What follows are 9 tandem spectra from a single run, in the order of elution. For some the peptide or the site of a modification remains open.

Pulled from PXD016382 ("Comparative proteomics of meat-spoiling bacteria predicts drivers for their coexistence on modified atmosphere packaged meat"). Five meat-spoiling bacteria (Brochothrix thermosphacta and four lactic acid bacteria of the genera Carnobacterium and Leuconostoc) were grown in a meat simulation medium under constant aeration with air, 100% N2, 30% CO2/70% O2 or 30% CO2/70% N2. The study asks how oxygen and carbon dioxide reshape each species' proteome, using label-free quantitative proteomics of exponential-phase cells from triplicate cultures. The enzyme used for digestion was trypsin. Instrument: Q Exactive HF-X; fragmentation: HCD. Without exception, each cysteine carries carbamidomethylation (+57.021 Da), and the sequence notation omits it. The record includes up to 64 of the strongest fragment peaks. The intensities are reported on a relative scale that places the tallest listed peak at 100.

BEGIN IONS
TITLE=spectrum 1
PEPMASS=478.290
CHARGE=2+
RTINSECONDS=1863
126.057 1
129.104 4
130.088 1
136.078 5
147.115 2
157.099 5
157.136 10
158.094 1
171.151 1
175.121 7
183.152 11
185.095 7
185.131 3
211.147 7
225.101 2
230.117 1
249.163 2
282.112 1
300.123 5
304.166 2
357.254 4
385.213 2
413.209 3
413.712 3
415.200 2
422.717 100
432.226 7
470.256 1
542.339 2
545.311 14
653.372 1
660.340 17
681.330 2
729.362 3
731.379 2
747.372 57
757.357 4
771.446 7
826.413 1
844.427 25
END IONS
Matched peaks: {"y(1)+": 147.115, "y(3)+": 357.254, "y(5)+": 542.339, "y(7)+": 771.446, "b(2)+": 185.131, "y(1)-H2O+": 129.104, "y(1)-NH3+": 130.088, "y(6)-NH3+": 653.372, "a(2)+": 157.136}
Best match: AITQNAPLK, probability 0.65
Neutral mass: 954.565 Da

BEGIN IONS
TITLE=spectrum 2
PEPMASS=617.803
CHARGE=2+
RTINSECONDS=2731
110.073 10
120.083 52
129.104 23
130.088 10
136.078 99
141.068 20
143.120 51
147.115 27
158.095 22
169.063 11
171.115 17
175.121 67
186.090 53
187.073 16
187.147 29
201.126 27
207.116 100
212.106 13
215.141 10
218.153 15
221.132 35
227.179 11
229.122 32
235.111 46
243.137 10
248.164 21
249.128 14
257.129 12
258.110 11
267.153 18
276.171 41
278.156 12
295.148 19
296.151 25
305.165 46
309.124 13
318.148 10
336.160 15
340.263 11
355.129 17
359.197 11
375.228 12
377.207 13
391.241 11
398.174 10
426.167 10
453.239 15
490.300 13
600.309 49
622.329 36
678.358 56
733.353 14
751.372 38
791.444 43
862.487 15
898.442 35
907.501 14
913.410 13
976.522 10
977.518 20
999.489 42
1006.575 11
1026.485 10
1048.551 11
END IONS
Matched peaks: {"y(1)+": 147.115, "y(2)+": 218.153, "y(5)+": 622.329, "y(6)+": 751.372, "y(7)+": 898.442, "y(8)+": 999.489, "b(2)+": 235.111, "b(3)+": 336.160, "y(1)-H2O+": 129.104, "y(1)-NH3+": 130.088, "y(2)-NH3+": 201.126, "b(3)-H2O+": 318.148, "a(2)+": 207.116, "immonium F": 120.083, "immonium Y": 136.078}
Best match: AYTFEFQEAK as its M+1 isotope, probability 0.99
Share of listed intensity explained: 36% | Bond coverage: 6 of 9 | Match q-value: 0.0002 | Neutral mass: 1233.591 Da (M+1 peak)

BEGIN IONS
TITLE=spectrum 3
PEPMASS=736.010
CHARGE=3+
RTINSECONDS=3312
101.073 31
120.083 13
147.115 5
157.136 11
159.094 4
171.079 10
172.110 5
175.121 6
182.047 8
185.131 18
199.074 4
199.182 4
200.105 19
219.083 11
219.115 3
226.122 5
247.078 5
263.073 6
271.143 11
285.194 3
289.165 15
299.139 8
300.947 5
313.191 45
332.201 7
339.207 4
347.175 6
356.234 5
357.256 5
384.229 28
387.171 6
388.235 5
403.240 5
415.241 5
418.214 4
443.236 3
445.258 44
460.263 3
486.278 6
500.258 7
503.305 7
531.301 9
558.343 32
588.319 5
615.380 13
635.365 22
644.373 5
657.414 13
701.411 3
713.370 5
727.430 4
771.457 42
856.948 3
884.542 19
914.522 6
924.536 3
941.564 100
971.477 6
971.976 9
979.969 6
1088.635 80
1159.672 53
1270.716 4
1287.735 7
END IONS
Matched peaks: none made
Best match: none found
Neutral mass: 2205.008 Da

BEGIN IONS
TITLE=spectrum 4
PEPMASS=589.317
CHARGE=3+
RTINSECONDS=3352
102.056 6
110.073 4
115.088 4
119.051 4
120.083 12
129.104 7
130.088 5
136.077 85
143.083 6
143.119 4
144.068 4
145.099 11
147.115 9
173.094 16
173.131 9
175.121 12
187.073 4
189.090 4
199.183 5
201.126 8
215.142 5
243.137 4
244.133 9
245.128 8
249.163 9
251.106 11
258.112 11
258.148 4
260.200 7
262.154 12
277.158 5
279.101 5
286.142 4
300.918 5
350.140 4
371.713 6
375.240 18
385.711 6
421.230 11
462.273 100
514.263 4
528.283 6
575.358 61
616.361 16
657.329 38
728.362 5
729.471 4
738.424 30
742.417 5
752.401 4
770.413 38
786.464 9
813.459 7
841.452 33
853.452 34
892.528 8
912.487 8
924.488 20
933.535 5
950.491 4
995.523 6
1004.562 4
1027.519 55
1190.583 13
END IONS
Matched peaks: {"y(1)+": 175.121, "y(2)+": 262.154, "y(3)+": 375.240, "y(4)+": 462.273, "y(5)+": 575.358, "y(6)+": 738.424, "y(7)+": 853.452, "y(8)+": 924.488, "y(9)+": 995.523, "b(4)+": 528.283, "b(5)+": 657.329, "b(6)+": 770.413, "b(6)++": 385.711, "b(7)+": 841.452, "b(7)++": 421.230, "b(8)+": 912.487, "b(9)+": 1027.519, "b(9)++": 514.263, "b(10)+": 1190.583, "b(13)++": 752.401, "y(2)-NH3+": 245.128, "a(1)+": 102.056, "a(6)+": 742.417, "a(7)+": 813.459, "internal AA-CO": 115.088, "internal AA": 143.083, "internal LS-CO": 173.131, "internal AD": 187.073, "internal LS": 201.126, "internal LE-CO": 215.142, "internal LE": 243.137, "internal YL-CO": 249.163, "internal DY-CO": 251.106, "internal AAD": 258.112, "internal YL": 277.158, "internal DY": 279.101, "internal ADY": 350.140, "immonium Y": 136.077}
Best match: ERLEELAADYLSISR as its M+1 isotope, probability 0.98
Share of listed intensity explained: 80% | Bond coverage: 11 of 14 | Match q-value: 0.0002 | Neutral mass: 1764.929 Da (M+1 peak)

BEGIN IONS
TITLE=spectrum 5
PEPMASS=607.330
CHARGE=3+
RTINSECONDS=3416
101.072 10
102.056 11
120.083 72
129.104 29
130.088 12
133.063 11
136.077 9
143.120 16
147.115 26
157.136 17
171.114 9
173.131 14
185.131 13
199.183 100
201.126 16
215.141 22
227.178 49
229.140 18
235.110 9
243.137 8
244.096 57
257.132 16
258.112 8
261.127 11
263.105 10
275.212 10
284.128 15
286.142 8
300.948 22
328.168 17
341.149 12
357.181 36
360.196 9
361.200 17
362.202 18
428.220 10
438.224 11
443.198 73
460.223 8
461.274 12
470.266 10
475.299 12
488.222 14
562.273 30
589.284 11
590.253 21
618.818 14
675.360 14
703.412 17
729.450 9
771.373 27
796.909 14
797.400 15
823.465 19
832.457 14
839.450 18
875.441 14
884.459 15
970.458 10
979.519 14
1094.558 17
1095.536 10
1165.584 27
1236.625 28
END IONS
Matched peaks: {"y(1)+": 147.115, "y(2)+": 275.212, "y(4)+": 475.299, "y(6)+": 703.412, "y(7)+": 832.457, "y(8)+": 979.519, "y(9)+": 1094.558, "y(10)+": 1165.584, "y(11)+": 1236.625, "y(11)++": 618.818, "y(12)++": 675.360, "y(14)++": 796.909, "b(2)+": 227.178, "b(4)+": 470.266, "y(1)-H2O+": 129.104, "y(1)-NH3+": 130.088, "a(2)+": 199.183, "internal AAD": 258.112, "internal LDQ": 357.181, "internal DQLA": 428.220, "immonium Q": 101.072, "immonium E": 102.056, "immonium F": 120.083}
Best match: LLDQLAADFELDAEKK as its M+1 isotope, probability 0.99
Share of listed intensity explained: 45% | Bond coverage: 11 of 15 | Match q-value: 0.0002 | Neutral mass: 1818.968 Da (M+1 peak)

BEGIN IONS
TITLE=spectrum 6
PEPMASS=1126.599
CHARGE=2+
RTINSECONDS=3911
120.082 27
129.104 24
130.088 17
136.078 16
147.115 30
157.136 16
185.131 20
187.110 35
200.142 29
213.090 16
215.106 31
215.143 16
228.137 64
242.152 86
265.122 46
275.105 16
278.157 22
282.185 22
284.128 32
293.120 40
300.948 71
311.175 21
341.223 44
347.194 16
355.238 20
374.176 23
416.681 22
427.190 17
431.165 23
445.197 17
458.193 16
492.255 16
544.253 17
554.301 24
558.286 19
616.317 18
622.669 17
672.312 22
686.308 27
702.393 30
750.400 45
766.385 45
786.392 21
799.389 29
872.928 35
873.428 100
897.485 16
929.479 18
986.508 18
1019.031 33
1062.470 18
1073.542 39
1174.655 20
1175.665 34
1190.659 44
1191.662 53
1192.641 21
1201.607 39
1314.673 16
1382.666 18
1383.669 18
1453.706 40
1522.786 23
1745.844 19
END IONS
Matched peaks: {"y(1)+": 147.115, "y(6)+": 766.385, "y(10)+": 1190.659, "b(2)+": 242.152, "b(3)+": 355.238, "b(5)+": 616.317, "b(8)+": 929.479, "y(1)-H2O+": 129.104, "y(1)-NH3+": 130.088, "y(6)-CH4SO+": 702.393, "immonium F": 120.082, "y(10)+ isotope": 1191.662}
Best match: IQLTCIEAMPTLLPM[+15.9949]FVEK as its M+2 isotope, probability 0.80
Neutral mass: 2251.183 Da (M+2 peak)

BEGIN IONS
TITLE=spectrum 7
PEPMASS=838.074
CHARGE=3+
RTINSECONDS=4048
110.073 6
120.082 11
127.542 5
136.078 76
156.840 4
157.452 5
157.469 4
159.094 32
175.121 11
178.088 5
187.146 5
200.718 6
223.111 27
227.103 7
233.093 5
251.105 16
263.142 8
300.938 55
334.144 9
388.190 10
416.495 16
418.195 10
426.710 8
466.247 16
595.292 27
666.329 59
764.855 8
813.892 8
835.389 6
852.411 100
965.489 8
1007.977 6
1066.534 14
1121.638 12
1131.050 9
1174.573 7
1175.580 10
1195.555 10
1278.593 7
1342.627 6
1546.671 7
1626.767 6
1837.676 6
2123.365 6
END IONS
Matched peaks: {"y(1)+": 175.121, "y(3)+": 466.247, "y(4)+": 595.292, "y(5)+": 666.329, "y(6)+": 852.411, "y(6)++": 426.710, "y(7)+": 965.489, "y(8)+": 1066.534, "y(9)+": 1195.555, "y(10)+": 1342.627, "y(12)+": 1626.767, "y(12)++": 813.892, "y(17)++": 1131.050, "y(18)++": 1174.573, "b(2)+": 251.105, "b(12)+": 1546.671, "y(6)-NH3+": 835.389, "y(6)-NH3++": 418.195, "b(2)-H2O+": 233.093, "b(3)-H2O+": 334.144, "b(12)-H2O++": 764.855, "a(2)+": 223.111, "immonium H": 110.073, "immonium F": 120.082, "immonium Y": 136.078, "immonium W": 159.094}
Best match: YSTEQYLHFFETIWAEYQR as its M+1 isotope, probability 0.99
Share of listed intensity explained: 74% | Bond coverage: 12 of 18 | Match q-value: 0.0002 | Neutral mass: 2511.200 Da (M+1 peak)

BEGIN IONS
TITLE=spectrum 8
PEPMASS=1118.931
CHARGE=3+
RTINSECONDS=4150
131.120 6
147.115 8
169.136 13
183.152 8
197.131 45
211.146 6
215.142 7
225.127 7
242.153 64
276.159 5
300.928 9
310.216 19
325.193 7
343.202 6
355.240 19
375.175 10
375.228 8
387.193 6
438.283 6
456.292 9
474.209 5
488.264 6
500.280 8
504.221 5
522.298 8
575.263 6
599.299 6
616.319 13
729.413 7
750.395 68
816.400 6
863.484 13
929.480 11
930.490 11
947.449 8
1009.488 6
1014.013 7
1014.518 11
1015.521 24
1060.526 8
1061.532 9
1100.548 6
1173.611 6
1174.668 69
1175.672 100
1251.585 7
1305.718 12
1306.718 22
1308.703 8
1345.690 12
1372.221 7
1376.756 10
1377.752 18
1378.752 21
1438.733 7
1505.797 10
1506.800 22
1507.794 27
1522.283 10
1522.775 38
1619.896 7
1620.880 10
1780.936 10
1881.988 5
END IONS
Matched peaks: {"y(1)+": 147.115, "y(11)+": 1251.585, "y(18)++": 1014.013, "y(28)++": 1522.283, "b(2)+": 197.131, "b(3)+": 310.216, "a(2)+": 169.136, "y(18)++ isotope": 1014.518, "y(28)++ isotope": 1522.775}
Best match: VPIPASVTELFTAPILHDTVIESADMEETVK as its M+2 isotope, probability 0.45
Neutral mass: 3353.771 Da (M+2 peak)

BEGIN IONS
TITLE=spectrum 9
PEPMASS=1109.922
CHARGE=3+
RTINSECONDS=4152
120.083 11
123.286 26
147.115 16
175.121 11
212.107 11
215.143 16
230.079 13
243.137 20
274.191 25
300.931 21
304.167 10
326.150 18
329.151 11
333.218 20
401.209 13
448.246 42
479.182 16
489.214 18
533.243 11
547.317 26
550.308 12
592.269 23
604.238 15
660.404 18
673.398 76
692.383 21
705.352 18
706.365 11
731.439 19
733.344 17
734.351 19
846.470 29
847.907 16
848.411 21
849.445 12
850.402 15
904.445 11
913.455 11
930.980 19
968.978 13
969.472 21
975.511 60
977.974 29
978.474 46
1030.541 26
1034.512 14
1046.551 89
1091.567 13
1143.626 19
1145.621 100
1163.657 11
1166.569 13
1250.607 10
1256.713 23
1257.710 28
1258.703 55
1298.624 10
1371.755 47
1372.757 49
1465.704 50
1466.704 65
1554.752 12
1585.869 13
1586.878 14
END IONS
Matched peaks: {"y(1)+": 147.115, "y(3)+": 333.218, "y(4)+": 448.246, "y(5)+": 547.317, "y(6)+": 660.404, "y(7)+": 731.439, "y(8)+": 846.470, "y(9)+": 975.511, "y(10)+": 1046.551, "y(11)+": 1145.621, "y(12)+": 1258.703, "b(5)+": 592.269, "b(6)+": 705.352, "b(14)+": 1554.752, "b(17)++": 913.455, "b(18)++": 977.974, "b(19)++": 1034.512, "b(16)-H2O++": 847.907, "b(16)-NH3++": 848.411, "b(17)-H2O++": 904.445, "b(18)-H2O++": 968.978, "b(18)-NH3++": 969.472, "internal TL": 215.143, "internal LE": 243.137, "internal GTLE": 401.209, "internal DSEF": 479.182, "immonium F": 120.083, "b(18)++ isotope": 978.474}
Best match: IDSEFIGYDKTDAVGTLELIVAEDALVDSVK as its M+2 isotope, probability 0.99
Share of listed intensity explained: 50% | Bond coverage: 16 of 30 | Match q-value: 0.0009 | Neutral mass: 3326.744 Da (M+2 peak)